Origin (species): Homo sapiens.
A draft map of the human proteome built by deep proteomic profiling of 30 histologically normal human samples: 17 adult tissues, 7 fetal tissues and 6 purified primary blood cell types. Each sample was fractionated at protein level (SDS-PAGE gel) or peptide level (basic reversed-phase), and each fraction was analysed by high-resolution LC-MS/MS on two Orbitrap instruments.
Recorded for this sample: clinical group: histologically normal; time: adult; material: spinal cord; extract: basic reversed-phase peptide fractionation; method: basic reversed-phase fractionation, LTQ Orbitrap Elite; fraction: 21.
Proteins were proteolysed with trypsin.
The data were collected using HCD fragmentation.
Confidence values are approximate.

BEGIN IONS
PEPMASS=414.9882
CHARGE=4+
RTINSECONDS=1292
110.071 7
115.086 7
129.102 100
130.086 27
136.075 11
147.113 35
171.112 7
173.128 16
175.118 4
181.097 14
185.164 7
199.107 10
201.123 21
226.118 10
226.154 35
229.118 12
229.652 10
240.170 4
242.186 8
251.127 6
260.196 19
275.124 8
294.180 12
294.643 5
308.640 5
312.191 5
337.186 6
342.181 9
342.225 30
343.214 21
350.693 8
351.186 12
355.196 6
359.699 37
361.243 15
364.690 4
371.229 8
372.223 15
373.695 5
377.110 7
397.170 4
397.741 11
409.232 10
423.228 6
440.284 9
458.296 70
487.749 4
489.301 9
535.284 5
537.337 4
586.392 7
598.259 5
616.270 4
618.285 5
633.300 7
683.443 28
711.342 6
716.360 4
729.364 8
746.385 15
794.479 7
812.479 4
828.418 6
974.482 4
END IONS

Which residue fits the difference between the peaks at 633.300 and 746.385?
The difference is 113.085, which corresponds to leucine or isoleucine (L/I), residue mass 113.084.

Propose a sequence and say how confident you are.
#1 KKC[Carbamidomethyl]ESIVEPKPTLK: 0.99

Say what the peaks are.
129.102 (b2^2+), 130.086 (y1-17), 147.113 (y1), 171.112 (internal-PT-28), 173.128 (internal-SI-28), 181.097 (internal-PT-18), 199.107 (internal-PT), 201.123 (internal-SI), 226.154 (internal-PK), 229.118 (internal-VE), 229.652 (y4^2+), 240.170 (b2-17), 242.186 (y2-18), 260.196 (y2), 294.180 (internal-PTL-18), 308.640 (b5-17^2+), 312.191 (internal-PTL), 337.186 (internal-EPK-18), 342.225 (y6^2+), 355.196 (internal-EPK), 361.243 (y3), 364.690 (b6-18^2+), 371.229 (y10^3+), 373.695 (b6^2+), 377.110 (internal-C[Carbamidomethyl]ES), 397.741 (y7-18^2+), 423.228 (b7^2+), 440.284 (y4-18), 458.296 (y4), 487.749 (b8^2+), 537.337 (internal-PKPTL), 586.392 (y5), 616.270 (b5-17), 633.300 (b5), 683.443 (y6), 729.364 (b6-17), 746.385 (b6), 794.479 (y7-18), 812.479 (y7), 828.418 (b7-17)